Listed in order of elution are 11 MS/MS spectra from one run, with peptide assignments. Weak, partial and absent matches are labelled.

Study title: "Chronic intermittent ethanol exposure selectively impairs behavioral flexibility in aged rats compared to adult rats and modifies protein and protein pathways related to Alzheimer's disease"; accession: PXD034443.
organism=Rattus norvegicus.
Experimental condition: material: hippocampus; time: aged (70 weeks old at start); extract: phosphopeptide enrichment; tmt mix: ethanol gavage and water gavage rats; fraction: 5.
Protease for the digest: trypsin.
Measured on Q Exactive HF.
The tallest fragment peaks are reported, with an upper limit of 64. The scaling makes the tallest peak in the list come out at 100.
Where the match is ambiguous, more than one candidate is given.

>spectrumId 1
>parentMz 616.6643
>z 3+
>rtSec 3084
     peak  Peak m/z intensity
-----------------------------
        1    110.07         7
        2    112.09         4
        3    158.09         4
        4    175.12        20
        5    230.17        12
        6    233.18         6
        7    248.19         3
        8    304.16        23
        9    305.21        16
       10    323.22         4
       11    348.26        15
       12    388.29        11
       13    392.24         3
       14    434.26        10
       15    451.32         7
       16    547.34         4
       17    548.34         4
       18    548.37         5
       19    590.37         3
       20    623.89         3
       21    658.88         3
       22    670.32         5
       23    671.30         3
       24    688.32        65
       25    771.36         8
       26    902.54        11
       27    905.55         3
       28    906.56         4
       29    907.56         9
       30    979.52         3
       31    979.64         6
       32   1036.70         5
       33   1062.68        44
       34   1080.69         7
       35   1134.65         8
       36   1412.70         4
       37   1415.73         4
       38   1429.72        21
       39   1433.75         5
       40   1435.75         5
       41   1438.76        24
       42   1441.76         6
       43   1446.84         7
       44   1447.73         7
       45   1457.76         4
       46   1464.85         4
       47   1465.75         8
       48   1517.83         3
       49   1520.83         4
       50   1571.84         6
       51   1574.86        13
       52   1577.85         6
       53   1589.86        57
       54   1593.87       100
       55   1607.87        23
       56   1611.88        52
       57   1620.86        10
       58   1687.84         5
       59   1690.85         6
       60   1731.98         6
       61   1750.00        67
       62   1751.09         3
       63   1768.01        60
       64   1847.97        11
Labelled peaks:
* 175.12 = y1 +R
* 304.16 = y2 +E
* 688.32 = y6
* 434.26 = b1 +[+304.2071]-E
* 547.34 = b2 +L
* 979.64 = b3 +K[+304.2071]
* 158.09 = y1-NH3
* 670.32 = y6-H2O
* 671.30 = y6-NH3
* 771.36 = y7-H3PO4
* 658.88 = y9-H3PO4++
* 1062.68 = b4-H3PO4
* 623.89 = b6-H3PO4++
* 1446.84 = b8-H3PO4
* 1847.97 = p
* 112.09 = imm. R-NH3
* 305.21 = tag ion
Peptide: [+304.2071]-ELK[+304.2071]T[+79.9663]PSAEER
Est. probability: 98%
Intensity explained: 27%
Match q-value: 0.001
Neutral mass: 1846.971 Da

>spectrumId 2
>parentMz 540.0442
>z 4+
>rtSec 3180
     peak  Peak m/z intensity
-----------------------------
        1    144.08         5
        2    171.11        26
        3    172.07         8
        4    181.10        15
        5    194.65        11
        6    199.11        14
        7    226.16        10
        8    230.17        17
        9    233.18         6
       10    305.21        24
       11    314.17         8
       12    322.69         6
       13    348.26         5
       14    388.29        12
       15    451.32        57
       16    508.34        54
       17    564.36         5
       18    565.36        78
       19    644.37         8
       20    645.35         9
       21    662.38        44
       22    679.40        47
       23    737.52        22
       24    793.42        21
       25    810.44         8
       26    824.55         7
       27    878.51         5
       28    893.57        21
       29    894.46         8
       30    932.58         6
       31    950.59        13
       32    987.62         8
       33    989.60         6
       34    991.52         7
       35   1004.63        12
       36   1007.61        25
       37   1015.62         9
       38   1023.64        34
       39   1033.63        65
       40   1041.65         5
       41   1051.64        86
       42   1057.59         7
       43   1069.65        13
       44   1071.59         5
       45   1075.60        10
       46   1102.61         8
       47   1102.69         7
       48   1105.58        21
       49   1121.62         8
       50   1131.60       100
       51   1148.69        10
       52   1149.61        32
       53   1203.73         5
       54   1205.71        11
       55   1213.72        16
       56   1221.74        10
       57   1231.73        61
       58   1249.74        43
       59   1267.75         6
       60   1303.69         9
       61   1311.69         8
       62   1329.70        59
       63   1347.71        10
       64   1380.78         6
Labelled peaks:
* 451.32 = y1 +K[+304.2071]
* 226.16 = y1++
* 508.34 = y2 +G
* 565.36 = y3 +G
* 679.40 = y4 +N
* 810.44 = y5 +M
* 737.52 = b1 +[+304.2071]-K[+304.2071]
* 824.55 = b2 +S
* 1149.61 = b5 +S[+79.9663]GT
* 1347.71 = b7 +PT
* 662.38 = y4-NH3
* 793.42 = y5-NH3
* 894.46 = y6-NH3
* 991.52 = y7-NH3
* 893.57 = b3-H3PO4
* 950.59 = b4-H3PO4
* 1051.64 = b5-H3PO4
* 1131.60 = b5-H2O
* 1148.69 = b6-H3PO4
* 1249.74 = b7-H3PO4
* 1329.70 = b7-H2O
* 1380.78 = b8-H3PO4
* 1121.62 = a5
* 144.08 = int(NG-CO)
* 171.11 = int(TP-CO)
* 172.07 = int(NG)
* 181.10 = int(TP-H2O)
* 199.11 = int(TP)
* 305.21 = tag ion
Peptide: [+304.2071]-K[+304.2071]SS[+79.9663]GTPTMNGGK[+304.2071]
Est. probability: 75%
Next best: [+304.2071]-K[+304.2071]SSGT[+79.9663]PTMNGGK[+304.2071] - 15%; [+304.2071]-K[+304.2071]S[+79.9663]SGTPTMNGGK[+304.2071] - 5%
Neutral mass: 2156.148 Da

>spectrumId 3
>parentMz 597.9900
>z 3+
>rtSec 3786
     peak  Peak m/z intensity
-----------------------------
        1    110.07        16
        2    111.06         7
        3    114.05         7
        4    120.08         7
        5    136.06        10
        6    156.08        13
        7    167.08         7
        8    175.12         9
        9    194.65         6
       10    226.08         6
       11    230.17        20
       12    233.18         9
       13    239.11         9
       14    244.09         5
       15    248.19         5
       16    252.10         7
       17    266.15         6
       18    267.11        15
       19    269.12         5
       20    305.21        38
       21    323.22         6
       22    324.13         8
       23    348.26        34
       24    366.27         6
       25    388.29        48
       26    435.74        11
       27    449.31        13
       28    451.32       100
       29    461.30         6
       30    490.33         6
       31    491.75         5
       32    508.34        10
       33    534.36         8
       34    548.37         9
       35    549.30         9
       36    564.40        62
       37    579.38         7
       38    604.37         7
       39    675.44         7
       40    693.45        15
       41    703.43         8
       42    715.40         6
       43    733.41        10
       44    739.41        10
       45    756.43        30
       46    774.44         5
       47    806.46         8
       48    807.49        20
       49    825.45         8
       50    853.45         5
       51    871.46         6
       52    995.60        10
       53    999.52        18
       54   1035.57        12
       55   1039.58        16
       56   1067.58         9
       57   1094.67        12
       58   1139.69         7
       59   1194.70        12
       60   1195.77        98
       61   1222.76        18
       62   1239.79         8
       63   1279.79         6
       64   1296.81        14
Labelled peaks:
* 451.32 = y1 +K[+304.2071]
* 564.40 = y2 +L
* 693.45 = y3 +E
* 807.49 = y4 +N
* 1239.79 = y5 +K[+304.2071]
* 1296.81 = y6 +G
* 114.05 = b1 +[+42.0106]-A
* 675.44 = y3-H2O
* 1222.76 = y5-NH3
* 1279.79 = y6-NH3
* 604.37 = int(GK[+304.2071]N)
* 733.41 = int(GK[+304.2071]NE)
* 305.21 = tag ion
Peptide: [+42.0106]-ASS[+79.9663]QGK[+304.2071]NELK[+304.2071]
Est. probability: 55%
Next best: [+42.0106]-AS[+79.9663]SQGK[+304.2071]NELK[+304.2071] - 45%
Neutral mass: 1790.948 Da

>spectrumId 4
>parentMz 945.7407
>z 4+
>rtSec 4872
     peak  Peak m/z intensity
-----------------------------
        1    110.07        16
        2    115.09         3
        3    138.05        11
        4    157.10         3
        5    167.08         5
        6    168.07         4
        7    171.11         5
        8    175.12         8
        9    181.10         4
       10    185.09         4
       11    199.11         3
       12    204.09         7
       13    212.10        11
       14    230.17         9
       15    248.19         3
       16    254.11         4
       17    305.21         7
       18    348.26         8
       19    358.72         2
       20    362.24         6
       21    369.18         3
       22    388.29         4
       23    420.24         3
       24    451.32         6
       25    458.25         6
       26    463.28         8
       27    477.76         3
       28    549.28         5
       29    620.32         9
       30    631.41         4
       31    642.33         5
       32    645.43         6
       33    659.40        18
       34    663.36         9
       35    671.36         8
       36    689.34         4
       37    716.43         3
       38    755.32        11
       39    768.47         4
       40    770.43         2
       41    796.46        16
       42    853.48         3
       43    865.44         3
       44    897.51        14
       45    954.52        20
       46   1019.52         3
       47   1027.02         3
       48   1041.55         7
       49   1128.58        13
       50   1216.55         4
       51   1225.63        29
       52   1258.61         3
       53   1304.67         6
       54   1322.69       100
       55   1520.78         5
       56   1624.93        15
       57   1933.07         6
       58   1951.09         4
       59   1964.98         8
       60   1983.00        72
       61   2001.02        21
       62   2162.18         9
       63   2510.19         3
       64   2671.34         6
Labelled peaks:
* 175.12 = y1 +R
* 458.25 = y3 +PW
* 671.36 = y6 +GGV
* 770.43 = y7 +V
* 954.52 = y9 +PS
* 477.76 = y9++
* 1041.55 = y10 +S
* 1128.58 = y11 +S
* 1225.63 = y12 +P
* 1322.69 = y13 +P
* 1520.78 = y15 +PT
* 362.24 = b1 +[+304.2071]-G
* 463.28 = b2 +T
* 659.40 = b4 +PV
* 796.46 = b5 +H
* 897.51 = b6 +T
* 1304.67 = y13-H2O
* 1624.93 = b10-H3PO4
* 1951.09 = b14-H3PO4
* 2162.18 = b16-H3PO4
* 631.41 = a4
* 768.47 = a5
* 157.10 = int(VG)
* 167.08 = int(PS-H2O)
* 171.11 = int(TP-CO)
* 181.10 = int(TP-H2O)
* 185.09 = int(PS)
* 199.11 = int(TP)
* 212.10 = int(PN)
* 369.18 = int(PPSS)
* 110.07 = imm. H
* 305.21 = tag ion
Peptide: [+304.2071]-GTPVHTPK[+304.2071]ES[+79.9663]PAGTPNPTPPSSPSVGGVPWR
Est. probability: 80%
Next best: [+304.2071]-GTPVHTPK[+304.2071]ESPAGT[+79.9663]PNPTPPSSPSVGGVPWR - 20%
Neutral mass: 3778.934 Da

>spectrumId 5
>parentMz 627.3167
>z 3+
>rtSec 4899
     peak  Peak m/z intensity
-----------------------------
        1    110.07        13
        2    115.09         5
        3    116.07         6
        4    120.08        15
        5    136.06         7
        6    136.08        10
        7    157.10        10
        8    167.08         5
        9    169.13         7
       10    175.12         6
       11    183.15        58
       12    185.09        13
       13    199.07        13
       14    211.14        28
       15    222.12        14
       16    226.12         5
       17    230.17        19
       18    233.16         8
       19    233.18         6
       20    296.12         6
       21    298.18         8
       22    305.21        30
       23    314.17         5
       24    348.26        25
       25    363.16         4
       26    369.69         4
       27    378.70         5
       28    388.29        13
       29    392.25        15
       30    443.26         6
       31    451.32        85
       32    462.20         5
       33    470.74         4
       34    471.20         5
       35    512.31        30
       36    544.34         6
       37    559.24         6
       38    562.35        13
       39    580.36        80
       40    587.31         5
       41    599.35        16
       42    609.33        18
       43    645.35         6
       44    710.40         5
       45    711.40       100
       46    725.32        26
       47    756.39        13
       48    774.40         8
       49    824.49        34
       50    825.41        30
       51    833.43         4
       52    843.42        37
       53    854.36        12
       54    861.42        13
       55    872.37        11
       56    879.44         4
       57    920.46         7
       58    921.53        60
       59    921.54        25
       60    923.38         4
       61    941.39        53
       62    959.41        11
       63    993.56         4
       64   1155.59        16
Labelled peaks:
* 451.32 = y1 +K[+304.2071]
* 580.36 = y2 +E
* 711.40 = y3 +M
* 824.49 = y4 +L
* 921.54 = y5 +P
* 392.25 = b1 +[+304.2071]-S
* 559.24 = b2 +S[+79.9663]
* 872.37 = b5 +PSE
* 959.41 = b6 +S
* 562.35 = y2-H2O
* 645.35 = b4-H3PO4
* 725.32 = b4-H2O
* 774.40 = b5-H3PO4
* 854.36 = b5-H2O
* 861.42 = b6-H3PO4
* 941.39 = b6-H2O
* 157.10 = int(PS-CO)
* 167.08 = int(PS-H2O)
* 183.15 = int(PL-CO)
* 185.09 = int(PS)
* 211.14 = int(PL)
* 298.18 = int(SPL)
* 305.21 = tag ion
Peptide: [+304.2071]-SS[+79.9663]PSESPLMEK[+304.2071]
Est. probability: 99%
Intensity explained: 58%
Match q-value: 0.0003
Neutral mass: 1878.928 Da

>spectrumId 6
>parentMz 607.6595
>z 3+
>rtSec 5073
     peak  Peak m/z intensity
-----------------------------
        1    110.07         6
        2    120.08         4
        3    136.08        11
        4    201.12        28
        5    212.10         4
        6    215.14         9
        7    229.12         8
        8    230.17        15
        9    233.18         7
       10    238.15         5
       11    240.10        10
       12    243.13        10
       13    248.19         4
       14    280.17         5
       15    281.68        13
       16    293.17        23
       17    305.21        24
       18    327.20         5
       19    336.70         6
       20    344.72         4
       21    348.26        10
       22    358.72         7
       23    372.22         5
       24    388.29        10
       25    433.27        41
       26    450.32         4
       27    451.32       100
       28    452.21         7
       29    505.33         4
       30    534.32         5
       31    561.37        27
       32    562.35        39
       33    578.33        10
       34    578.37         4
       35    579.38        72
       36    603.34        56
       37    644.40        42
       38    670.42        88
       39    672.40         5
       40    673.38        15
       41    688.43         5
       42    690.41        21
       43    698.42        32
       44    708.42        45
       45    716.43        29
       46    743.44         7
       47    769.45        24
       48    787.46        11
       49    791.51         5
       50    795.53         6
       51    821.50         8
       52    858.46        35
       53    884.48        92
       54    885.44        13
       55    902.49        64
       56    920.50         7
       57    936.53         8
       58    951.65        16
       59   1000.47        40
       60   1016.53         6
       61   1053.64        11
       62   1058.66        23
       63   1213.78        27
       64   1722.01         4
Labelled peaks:
* 451.32 = y1 +K[+304.2071]
* 579.38 = y2 +Q
* 708.42 = y3 +E
* 821.50 = y4 +L
* 936.53 = y5 +D
* 433.27 = b1 +[+304.2071]-Q
* 534.32 = b2 +T
* 885.44 = b5 +S[+79.9663]LA
* 1000.47 = b6 +D
* 561.37 = y2-H2O
* 562.35 = y2-NH3
* 281.68 = y2-NH3++
* 690.41 = y3-H2O
* 603.34 = b3-H3PO4
* 716.43 = b4-H3PO4
* 787.46 = b5-H3PO4
* 902.49 = b6-H3PO4
* 201.12 = int(DL-CO)
* 215.14 = int(LE-CO)
* 229.12 = int(DL)
* 243.13 = int(LE)
* 305.21 = tag ion
Peptide: [+304.2071]-QTS[+79.9663]LADLEQK[+304.2071]
Est. probability: 98%
Intensity explained: 52%
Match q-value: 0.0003
Neutral mass: 1819.957 Da

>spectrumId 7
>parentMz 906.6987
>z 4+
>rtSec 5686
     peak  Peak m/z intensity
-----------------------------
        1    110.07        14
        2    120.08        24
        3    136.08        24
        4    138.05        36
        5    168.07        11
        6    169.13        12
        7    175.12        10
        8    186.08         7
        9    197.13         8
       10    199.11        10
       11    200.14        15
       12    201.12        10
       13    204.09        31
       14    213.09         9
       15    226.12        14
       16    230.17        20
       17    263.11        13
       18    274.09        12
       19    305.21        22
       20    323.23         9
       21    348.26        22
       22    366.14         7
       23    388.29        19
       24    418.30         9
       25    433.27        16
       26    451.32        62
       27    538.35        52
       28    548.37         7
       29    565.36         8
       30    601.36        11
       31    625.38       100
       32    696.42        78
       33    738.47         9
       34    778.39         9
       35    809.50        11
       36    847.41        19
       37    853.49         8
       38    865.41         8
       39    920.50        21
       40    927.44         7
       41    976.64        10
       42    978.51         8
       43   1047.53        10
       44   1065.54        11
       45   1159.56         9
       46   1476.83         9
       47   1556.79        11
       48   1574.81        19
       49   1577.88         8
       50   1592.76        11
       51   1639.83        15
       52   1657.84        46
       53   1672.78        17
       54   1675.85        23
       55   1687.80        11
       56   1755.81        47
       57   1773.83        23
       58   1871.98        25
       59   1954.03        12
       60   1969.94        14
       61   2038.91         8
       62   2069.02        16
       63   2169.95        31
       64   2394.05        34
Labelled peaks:
* 451.32 = y1 +K[+304.2071]
* 538.35 = y2 +S
* 625.38 = y3 +S
* 696.42 = y4 +A
* 809.50 = y5 +L
* 1672.78 = b9
* 1773.83 = b10 +T
* 1969.94 = b12 +PV
* 2069.02 = b13 +V
* 976.64 = b4-H2O
* 1574.81 = b9-H3PO4
* 1675.85 = b10-H3PO4
* 1755.81 = b10-H2O
* 927.44 = b11-NH3++
* 1871.98 = b12-H3PO4
* 169.13 = int(PV-CO)
* 197.13 = int(PV)
* 199.11 = int(TP)
* 201.12 = int(SI)
* 305.21 = tag ion
Peptide: [+304.2071]-K[+304.2071]GSIS[+79.9663]S[+79.9663]TQDTPVVVEEDC[+57.0215]NLASSK[+304.2071]
Est. probability: 20%
Next best: [+304.2071]-K[+304.2071]GS[+79.9663]IS[+79.9663]STQDTPVVVEEDC[+57.0215]NLASSK[+304.2071] - 20%; [+304.2071]-K[+304.2071]GS[+79.9663]ISS[+79.9663]TQDTPVVVEEDC[+57.0215]NLASSK[+304.2071] - 20%; [+304.2071]-K[+304.2071]GSIS[+79.9663]ST[+79.9663]QDTPVVVEEDC[+57.0215]NLASSK[+304.2071] - 10%
Neutral mass: 3622.766 Da

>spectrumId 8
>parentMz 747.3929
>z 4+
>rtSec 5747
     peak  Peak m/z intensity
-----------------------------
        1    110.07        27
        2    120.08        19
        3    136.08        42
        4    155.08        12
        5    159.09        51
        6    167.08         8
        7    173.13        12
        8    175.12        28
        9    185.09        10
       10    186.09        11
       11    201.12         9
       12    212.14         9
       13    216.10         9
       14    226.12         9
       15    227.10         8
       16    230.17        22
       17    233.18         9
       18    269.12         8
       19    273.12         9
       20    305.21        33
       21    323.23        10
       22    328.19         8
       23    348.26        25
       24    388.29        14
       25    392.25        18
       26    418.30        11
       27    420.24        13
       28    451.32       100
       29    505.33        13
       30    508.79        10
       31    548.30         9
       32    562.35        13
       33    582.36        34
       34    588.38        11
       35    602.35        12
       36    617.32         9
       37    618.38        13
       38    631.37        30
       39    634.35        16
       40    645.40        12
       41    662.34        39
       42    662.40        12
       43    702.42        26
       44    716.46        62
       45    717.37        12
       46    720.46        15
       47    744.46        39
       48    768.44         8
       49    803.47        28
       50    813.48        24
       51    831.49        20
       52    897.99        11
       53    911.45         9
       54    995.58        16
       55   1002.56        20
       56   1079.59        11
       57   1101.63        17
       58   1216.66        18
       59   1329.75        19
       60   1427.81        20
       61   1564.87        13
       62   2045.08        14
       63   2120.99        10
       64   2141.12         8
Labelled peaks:
* 451.32 = y1 +K[+304.2071]
* 588.38 = y2 +H
* 645.40 = y3 +G
* 702.42 = y4 +G
* 803.47 = y5 +T
* 1002.56 = y7 +AQ
* 1101.63 = y8 +V
* 1216.66 = y9 +D
* 1329.75 = y10 +L
* 392.25 = b1 +[+304.2071]-S
* 505.33 = b2 +L
* 562.35 = b3 +G
* 631.37 = b4-H3PO4
* 744.46 = b5-H3PO4
* 831.49 = b6-H3PO4
* 911.45 = b6-H2O
* 216.10 = int(GSA)
* 273.12 = int(SQG)
* 328.19 = int(VLD)
* 110.07 = imm. H
* 305.21 = tag ion
Peptide: [+304.2071]-SLGS[+79.9663]LSQGSANATVLDVAQTGGHK[+304.2071]
Est. probability: 95%
Intensity explained: 40%
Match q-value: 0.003
Neutral mass: 2985.542 Da

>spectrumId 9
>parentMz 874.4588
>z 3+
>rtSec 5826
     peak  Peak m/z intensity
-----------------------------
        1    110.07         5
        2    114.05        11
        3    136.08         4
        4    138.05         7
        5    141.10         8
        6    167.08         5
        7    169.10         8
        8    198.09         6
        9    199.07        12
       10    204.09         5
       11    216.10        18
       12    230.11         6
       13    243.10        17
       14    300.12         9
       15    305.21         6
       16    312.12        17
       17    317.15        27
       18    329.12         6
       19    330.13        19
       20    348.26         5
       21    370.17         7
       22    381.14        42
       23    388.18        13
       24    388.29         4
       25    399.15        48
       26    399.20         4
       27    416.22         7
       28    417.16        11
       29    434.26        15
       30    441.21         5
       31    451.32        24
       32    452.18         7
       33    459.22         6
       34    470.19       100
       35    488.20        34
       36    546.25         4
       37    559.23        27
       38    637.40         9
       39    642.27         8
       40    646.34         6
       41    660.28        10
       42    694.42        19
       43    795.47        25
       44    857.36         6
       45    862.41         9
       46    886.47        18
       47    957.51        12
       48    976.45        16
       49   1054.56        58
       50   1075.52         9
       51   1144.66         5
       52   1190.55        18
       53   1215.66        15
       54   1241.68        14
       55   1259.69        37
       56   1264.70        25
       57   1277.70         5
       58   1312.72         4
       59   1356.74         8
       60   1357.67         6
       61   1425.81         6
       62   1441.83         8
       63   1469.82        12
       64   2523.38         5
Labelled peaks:
* 416.22 = y4
* 886.47 = y10
* 957.51 = y11 +A
* 1264.70 = y14 +PLP
* 1054.56 = b6
* 1357.67 = b9 +TSD
* 399.20 = y4-NH3
* 1144.66 = b8-H3PO4
* 1259.69 = b9-H3PO4
* 1356.74 = b10-H3PO4
* 1469.82 = b11-H3PO4
* 300.12 = int(SDP)
* 305.21 = tag ion
Peptide: [+304.2071]-LRLEAS[+79.9663]TSDPLPAGGGSVLPGSR
Est. probability: 45%
Next best: [+304.2071]-LRLEASTS[+79.9663]DPLPAGGGSVLPGSR - 25%; [+304.2071]-LRLEAST[+79.9663]SDPLPAGGGSVLPGSR - 15%
Neutral mass: 2620.355 Da

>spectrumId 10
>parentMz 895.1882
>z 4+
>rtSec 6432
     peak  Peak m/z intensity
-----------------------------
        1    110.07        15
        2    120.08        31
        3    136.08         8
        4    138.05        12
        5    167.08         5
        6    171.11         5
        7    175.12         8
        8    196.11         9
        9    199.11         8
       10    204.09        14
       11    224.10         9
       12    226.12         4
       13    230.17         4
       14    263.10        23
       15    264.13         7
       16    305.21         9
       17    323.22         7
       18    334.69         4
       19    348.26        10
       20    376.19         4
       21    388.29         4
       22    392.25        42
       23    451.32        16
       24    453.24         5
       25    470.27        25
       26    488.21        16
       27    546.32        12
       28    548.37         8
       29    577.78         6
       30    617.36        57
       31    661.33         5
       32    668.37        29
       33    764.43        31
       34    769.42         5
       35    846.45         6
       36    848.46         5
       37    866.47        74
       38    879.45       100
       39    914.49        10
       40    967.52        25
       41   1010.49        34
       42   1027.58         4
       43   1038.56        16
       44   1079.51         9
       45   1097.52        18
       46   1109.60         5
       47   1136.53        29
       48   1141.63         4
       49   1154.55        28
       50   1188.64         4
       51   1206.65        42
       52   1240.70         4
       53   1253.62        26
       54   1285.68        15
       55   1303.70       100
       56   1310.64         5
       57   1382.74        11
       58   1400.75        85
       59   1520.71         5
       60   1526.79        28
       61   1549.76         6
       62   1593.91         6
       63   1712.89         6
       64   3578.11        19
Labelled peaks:
* 175.12 = y1 +R
* 470.27 = y4 +PPT
* 668.37 = y6 +PT
* 334.69 = y6++
* 769.42 = y7 +T
* 866.47 = y8 +P
* 967.52 = y9 +T
* 1038.56 = y10 +A
* 1109.60 = y11 +A
* 1206.65 = y12 +P
* 1303.70 = y13 +P
* 1400.75 = y14 +P
* 392.25 = b1 +[+304.2071]-S
* 546.32 = b3 +PG
* 617.36 = b4 +A
* 764.43 = b5 +F
* 879.45 = b6 +D
* 1010.49 = b7 +M
* 1097.52 = b8 +S
* 1154.55 = b9 +G
* 1253.62 = b10 +V
* 1310.64 = b11 +G
* 453.24 = y4-NH3
* 848.46 = y8-H2O
* 1188.64 = y12-H2O
* 1285.68 = y13-H2O
* 1382.74 = y14-H2O
* 1526.79 = y16-H3PO4
* 1712.89 = y18-H3PO4
* 1079.51 = b8-H2O
* 1136.53 = b9-H2O
* 1549.76 = b14-H2O
* 171.11 = int(TP-CO)
* 199.11 = int(TP)
* 226.12 = int(PGA)
* 263.10 = int(FD)
* 488.21 = int(PGAFD)
* 120.08 = imm. F
* 305.21 = tag ion
Peptide: [+304.2071]-SPGAFDMSGVGGSLAESVGS[+79.9663]PPPAATPTPTPPTR
Est. probability: 70%
Next best: [+304.2071]-SPGAFDMSGVGGSLAES[+79.9663]VGSPPPAATPTPTPPTR - 15%; [+304.2071]-SPGAFDMSGVGGS[+79.9663]LAESVGSPPPAATPTPTPPTR - 15%
Neutral mass: 3576.724 Da

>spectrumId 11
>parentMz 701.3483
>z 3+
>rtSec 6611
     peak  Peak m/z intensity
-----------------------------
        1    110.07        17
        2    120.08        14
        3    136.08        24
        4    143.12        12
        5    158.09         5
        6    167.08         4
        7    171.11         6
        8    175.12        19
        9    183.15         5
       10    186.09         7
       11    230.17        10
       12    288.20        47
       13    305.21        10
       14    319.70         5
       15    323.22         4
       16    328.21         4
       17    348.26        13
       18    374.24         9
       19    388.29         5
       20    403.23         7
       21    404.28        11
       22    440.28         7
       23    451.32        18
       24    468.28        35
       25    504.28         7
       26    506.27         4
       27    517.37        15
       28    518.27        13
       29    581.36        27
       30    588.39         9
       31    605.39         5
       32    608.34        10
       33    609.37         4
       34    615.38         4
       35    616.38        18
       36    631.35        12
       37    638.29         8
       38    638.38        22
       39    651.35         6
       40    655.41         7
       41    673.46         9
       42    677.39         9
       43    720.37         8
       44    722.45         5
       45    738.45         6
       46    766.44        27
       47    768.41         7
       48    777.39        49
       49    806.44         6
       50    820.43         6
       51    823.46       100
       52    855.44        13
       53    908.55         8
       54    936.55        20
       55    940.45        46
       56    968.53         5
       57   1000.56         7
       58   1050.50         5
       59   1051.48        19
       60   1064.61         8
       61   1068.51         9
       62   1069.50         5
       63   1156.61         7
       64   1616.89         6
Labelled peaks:
* 175.12 = y1 +R
* 288.20 = y2 +L
* 403.23 = y3 +D
* 504.28 = y4 +T
* 651.35 = y5 +F
* 468.28 = b1 +[+304.2071]-Y
* 581.36 = b2 +L
* 638.38 = b3 +G
* 766.44 = b4 +Q
* 823.46 = b5 +G
* 936.55 = b6 +L
* 1064.61 = b7 +Q
* 158.09 = y1-NH3
* 720.37 = y6-H3PO4
* 777.39 = y7-H3PO4
* 940.45 = y8-H3PO4
* 1068.51 = y9-H3PO4
* 806.44 = b5-NH3
* 440.28 = a1
* 738.45 = a4
* 908.55 = a6
* 143.12 = int(LG-CO)
* 171.11 = int(LG)
* 186.09 = int(GQ)
* 120.08 = imm. F
* 136.08 = imm. Y
* 305.21 = tag ion
Peptide: [+304.2071]-YLGQGLQYGS[+79.9663]FTDLR
Est. probability: 99%
Intensity explained: 63%
Neutral mass: 2101.023 Da